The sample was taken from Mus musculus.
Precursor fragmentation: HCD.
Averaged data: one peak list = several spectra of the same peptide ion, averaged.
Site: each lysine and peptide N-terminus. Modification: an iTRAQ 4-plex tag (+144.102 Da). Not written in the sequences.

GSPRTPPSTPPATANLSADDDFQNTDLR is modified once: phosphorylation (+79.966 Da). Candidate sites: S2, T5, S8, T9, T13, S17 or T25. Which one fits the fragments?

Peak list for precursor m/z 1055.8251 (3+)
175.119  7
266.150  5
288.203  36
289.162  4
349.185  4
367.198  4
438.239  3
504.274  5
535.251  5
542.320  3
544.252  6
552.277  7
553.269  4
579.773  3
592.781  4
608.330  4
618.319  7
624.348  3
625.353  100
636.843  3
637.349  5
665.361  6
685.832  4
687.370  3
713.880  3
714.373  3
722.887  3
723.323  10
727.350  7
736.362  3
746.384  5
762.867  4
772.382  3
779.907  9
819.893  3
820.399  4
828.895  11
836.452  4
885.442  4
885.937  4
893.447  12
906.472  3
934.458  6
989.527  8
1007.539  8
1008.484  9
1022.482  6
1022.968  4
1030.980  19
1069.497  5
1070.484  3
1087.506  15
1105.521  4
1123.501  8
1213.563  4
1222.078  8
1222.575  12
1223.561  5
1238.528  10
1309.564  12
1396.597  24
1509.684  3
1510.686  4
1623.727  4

The site that agrees with b2 at 289.162 and b4 at 542.320 is T5 and not S2. Agreement with b5 at 723.323 and y23^2+ at 1222.078 is found for T5 but not for S8. The observation of b5 at 723.323 and y23^2+ at 1222.078 is consistent with T5 and inconsistent with T9. The location is T5: GSPRT(+79.97)PPSTPPATANLSADDDFQNTDLR.

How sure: 0.95
Peaks accounted for: y1 = 175.119, y2 = 288.203, y4 = 504.274, y5 = 618.319, y6 = 746.384, y7 = 893.447, y8 = 1008.484, y9 = 1123.501, y10 = 1238.528, y11 = 1309.564, y12 = 1396.597, y13 = 1509.684, y14 = 1623.727, y19^2+ = 1030.980, y23^2+ = 1222.078, b2 = 289.162, b4 = 542.320, b5 = 723.323, b9 = 1105.521, b9^2+ = 553.269, b12^2+ = 685.832, b13^2+ = 736.362, b15^2+ = 828.895, b16^2+ = 885.442, y23-NH3^2+ = 1213.563, b5-H3PO4 = 625.353, b9-H3PO4 = 1007.539, b9-H2O = 1087.506, b9-H2O^2+ = 544.252, b10-H2O^2+ = 592.781, b12-H3PO4^2+ = 636.843, b13-H3PO4^2+ = 687.370, b13-H2O^2+ = 727.350, b14-H3PO4^2+ = 722.887, b14-H2O^2+ = 762.867, b15-H3PO4^2+ = 779.907, b15-H2O^2+ = 819.893, b16-H3PO4^2+ = 836.452, b20-H2O^2+ = 1070.484, int PPA = 266.150, int TPPA = 367.198, int PPATA = 438.239, int PPATAN = 552.277, b12-H3PO4^2+ iso1 = 637.349, b15-H2O^2+ iso1 = 820.399, b16^2+ iso1 = 885.937, y23^2+ iso1 = 1222.575, y13 iso1 = 1510.686